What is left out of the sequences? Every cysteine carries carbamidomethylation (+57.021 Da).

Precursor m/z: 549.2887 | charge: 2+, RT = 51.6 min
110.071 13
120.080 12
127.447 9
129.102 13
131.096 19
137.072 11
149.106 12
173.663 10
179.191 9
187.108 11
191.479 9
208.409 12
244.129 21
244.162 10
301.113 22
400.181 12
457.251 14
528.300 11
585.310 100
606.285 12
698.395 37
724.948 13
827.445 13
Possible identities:
* VGNELGAGRPQ 99%
Mods: none; Formula: C45H76N16O16; Monoisotopic mass: 1096.5625 Da; Bonds covered: 5 of 10; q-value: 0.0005; Measured neutral mass: 1096.563 Da; Order taken from the database: V1-N3, G6-A7, G8-R9, P10-Q11
Peaks accounted for:
110.071 13 none
120.080 12 none
127.447 9 none
129.102 13 a2
131.096 19 none
137.072 11 none
149.106 12 none
173.663 10 none
179.191 9 none
187.108 11 none
191.479 9 none
208.409 12 none
244.129 21 y2
244.162 10 none
301.113 22 int. GNE
400.181 12 b4
457.251 14 y4
528.300 11 none
585.310 100 y6
606.285 12 none
698.395 37 y7
724.948 13 none
827.445 13 y8

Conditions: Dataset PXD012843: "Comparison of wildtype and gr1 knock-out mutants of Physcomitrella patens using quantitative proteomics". Sample source (organism): Physcomitrium patens. Sample conditions: material: protonema; treatment: low light; mixed genotypes: wild type background (plastid roGFP2 sensor line) and gr1 knockout. The enzyme used for digestion was trypsin. The fragmentation method was HCD, and the measurements were made on Q Exactive.